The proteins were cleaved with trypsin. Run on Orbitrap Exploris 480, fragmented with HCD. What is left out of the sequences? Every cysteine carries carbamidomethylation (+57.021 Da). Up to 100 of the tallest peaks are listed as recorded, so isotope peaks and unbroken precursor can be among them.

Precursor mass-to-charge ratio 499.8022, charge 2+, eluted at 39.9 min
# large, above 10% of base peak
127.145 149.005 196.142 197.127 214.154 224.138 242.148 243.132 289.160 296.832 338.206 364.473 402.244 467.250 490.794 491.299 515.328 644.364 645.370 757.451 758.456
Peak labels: [(214.154, "a2"), (224.138, "b2-H2O"), (242.148, "b2"), (243.132, "IE internal"), (289.160, "y3"), (338.206, "b3-NH3"), (402.244, "y4"), (467.250, "b4-NH3"), (490.794, "p-H2O++"), (491.299, "p-H2O++ M+1"), (515.328, "y5"), (644.364, "y6"), (645.370, "y6 M+1"), (757.451, "y7"), (758.456, "y7 M+1")]
Potential peptides:
* QLIELLGGR (99%)
Mods: none | Formula: C44H79N13O13 | Share of listed intensity explained: 85% | Bond coverage: 5 of 8 | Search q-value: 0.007 | Observed mass: 997.590 Da | Residues the ladder does not order: Q1-L2, G7-R9